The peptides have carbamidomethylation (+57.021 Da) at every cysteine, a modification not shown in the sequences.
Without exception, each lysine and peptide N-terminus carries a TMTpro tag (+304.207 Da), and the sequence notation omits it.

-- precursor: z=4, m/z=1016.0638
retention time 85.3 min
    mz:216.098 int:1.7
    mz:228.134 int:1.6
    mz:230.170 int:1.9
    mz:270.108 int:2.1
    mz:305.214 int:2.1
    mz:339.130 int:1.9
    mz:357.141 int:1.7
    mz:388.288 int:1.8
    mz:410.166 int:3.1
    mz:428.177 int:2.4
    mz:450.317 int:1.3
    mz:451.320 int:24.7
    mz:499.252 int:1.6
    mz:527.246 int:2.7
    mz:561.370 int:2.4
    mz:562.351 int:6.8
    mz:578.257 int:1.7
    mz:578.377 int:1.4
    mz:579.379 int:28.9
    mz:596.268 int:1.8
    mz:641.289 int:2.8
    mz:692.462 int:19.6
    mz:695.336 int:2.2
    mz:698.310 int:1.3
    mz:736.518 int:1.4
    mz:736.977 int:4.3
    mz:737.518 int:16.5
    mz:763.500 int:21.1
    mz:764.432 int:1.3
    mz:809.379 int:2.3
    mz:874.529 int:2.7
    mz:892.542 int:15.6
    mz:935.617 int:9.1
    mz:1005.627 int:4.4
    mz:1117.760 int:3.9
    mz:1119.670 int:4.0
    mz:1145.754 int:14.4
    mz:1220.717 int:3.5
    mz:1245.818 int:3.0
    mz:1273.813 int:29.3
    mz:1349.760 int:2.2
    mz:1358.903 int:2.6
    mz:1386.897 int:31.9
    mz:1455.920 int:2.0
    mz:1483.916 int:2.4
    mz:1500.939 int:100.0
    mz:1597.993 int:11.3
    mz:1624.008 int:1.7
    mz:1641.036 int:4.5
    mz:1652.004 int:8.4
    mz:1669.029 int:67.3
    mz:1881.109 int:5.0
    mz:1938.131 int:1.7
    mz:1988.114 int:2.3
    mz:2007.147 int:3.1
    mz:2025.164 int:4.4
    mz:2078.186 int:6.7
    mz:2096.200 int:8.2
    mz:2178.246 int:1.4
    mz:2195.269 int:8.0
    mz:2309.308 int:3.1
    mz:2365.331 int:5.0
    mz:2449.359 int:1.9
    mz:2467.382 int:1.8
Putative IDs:
1. KPTPIQLNPAPDGSAVNGTSSAETNLEALQK [99%]
Modified residues: only the fixed ones; Monoisotopic mass: 4060.2262 Da; Mass error: -0.0 ppm; Intensity explained: 92%; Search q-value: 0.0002; Taxon: Rattus norvegicus
Peak annotations: y(1) = 451.320, y(2) = 579.379, y(3) = 692.462, y(4) = 763.500, y(5) = 892.542, y(6) = 1005.627, y(7) = 1119.670, y(8) = 1220.717, y(9) = 1349.760, b(1) = 737.518, b(3) = 935.617, b(5) = 1145.754, b(6) = 1273.813, b(7) = 1386.897, b(8) = 1500.939, b(9) = 1597.993, b(10) = 1669.029, b(12) = 1881.109, b(13) = 1938.131, b(14) = 2025.164, b(15) = 2096.200, b(16) = 2195.269, b(17) = 2309.308, b(19) = 2467.382, y(2)-18 = 561.370, y(2)-17 = 562.351, y(5)-18 = 874.529, b(8)-17 = 1483.916, b(10)-17 = 1652.004, b(14)-18 = 2007.147, b(15)-18 = 2078.186, b(16)-17 = 2178.246, b(19)-18 = 2449.359, a(5) = 1117.760, a(6) = 1245.818, a(7) = 1358.903, a(10) = 1641.036, internal-TN = 216.098, internal-LN = 228.134, internal-PDG = 270.108, internal-PDGS = 357.141, internal-PDGSA = 428.177, internal-PDGSAV = 527.246, tag ion = 305.214

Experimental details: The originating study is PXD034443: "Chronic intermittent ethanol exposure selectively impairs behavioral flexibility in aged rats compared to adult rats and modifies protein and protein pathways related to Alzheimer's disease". Organism: Rattus norvegicus. Sample conditions: material: hippocampus; time: young adult (8 weeks old at start); tmt mix: ethanol gavage and water gavage rats; fraction: 7. The digesting enzyme was trypsin. The peptides were measured on Q Exactive HF.